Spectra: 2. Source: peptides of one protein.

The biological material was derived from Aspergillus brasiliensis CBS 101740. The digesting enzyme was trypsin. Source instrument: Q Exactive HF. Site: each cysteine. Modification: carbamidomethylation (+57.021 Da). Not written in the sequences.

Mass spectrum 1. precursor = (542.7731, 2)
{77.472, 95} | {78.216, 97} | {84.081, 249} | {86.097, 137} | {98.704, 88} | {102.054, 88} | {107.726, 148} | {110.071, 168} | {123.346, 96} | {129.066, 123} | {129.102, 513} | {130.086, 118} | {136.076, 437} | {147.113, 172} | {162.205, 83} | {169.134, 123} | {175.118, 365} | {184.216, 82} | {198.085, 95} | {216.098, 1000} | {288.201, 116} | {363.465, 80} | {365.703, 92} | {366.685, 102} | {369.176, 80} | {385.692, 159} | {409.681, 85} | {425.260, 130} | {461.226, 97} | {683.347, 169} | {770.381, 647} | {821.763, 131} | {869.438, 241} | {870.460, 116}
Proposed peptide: TNVSEEHLR
P(correct): 0.99
Peaks accounted for:
L/I immonium	86.097
E immonium	102.054
H immonium	110.071
y1	175.118
b2-H2O	198.085
b2	216.098
y2	288.201
y6++	385.692
y3	425.260
y5	683.347
y6	770.381
y7	869.438

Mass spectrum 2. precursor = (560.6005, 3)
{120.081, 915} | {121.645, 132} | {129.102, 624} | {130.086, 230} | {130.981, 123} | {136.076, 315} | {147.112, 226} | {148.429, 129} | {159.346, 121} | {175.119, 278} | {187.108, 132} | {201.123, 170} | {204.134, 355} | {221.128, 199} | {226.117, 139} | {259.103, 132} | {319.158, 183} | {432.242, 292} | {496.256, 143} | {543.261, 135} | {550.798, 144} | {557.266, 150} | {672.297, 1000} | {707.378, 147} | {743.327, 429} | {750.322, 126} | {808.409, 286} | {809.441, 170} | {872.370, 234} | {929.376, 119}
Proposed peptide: DRDLGDAETFQLDGK
P(correct): 0.99
Peaks accounted for:
F immonium	120.081
y1-H2O	129.102
y1-NH3	130.086
y1	147.112
y2-NH3	187.108
y2	204.134
y3	319.158
y4	432.242
b5	557.266
b6	672.297
y6	707.378
b7	743.327
y7	808.409
b8	872.370

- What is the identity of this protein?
  Dipeptidyl peptidase 3 (ASPBRDRAFT_44409, A0A1L9UIK4).

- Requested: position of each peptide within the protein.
  TNVSEEHLR (85-93), DRDLGDAETFQLDGK (226-240).

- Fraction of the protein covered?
  The coverage comes to 24 of 707 residues, or 3%.